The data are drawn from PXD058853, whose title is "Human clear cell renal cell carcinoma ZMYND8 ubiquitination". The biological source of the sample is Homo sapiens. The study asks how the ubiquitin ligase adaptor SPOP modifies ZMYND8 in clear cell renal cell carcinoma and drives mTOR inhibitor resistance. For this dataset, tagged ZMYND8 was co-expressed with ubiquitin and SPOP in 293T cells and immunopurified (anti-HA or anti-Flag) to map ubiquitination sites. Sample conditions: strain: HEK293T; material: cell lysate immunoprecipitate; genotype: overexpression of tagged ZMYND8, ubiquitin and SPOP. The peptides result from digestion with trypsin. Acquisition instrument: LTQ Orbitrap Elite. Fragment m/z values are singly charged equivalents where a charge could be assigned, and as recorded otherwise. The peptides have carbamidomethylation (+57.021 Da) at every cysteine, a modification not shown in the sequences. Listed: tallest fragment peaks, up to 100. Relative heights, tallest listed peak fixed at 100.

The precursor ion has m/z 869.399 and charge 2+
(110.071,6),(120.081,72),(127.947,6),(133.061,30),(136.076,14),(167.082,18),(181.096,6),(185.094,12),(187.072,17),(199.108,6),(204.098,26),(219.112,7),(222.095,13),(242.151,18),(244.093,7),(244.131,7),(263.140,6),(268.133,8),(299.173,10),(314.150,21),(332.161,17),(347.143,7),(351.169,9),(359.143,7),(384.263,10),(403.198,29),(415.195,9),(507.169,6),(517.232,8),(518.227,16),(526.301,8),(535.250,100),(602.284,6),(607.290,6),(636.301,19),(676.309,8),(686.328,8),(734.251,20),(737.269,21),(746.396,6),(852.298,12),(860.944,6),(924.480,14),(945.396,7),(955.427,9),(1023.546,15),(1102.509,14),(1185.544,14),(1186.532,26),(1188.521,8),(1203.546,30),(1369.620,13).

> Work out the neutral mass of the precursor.
Computed: 1736.783 Da. Method: (m/z − 1.00728) × 2.

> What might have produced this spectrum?
LQGINCGPDFTPSFAN
Assignment confidence: confident

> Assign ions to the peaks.
imm(F)	120.08
y(1)	133.06
int(PS-H2O)	167.08
int(TP-H2O)	181.10
int(PS)	185.09
y(2)-NH3	187.07
int(TP)	199.11
y(2)	204.10
int(FA)	219.11
b(2)	242.15
b(3)	299.17
int(PSF-H2O)	314.15
int(PSF)	332.16
y(3)	351.17
int(PSFA)	403.20
y(5)-H2O	517.23
y(5)-NH3	518.23
b(5)	526.30
y(5)	535.25
y(6)	636.30
b(6)	686.33
b(9)	955.43
b(10)	1102.51
b(11)-H2O	1185.54
b(11)-NH3	1186.53
b(11)	1203.55
b(13)-H2O	1369.62

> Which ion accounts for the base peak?
The ion y(5) accounts for m/z 535.250: the last 5 residues (PSFAN), charge 1+.

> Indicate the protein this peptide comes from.
Eukaryotic translation initiation factor 4 gamma 1 (EIF4G1, Q04637), residues 657 to 672.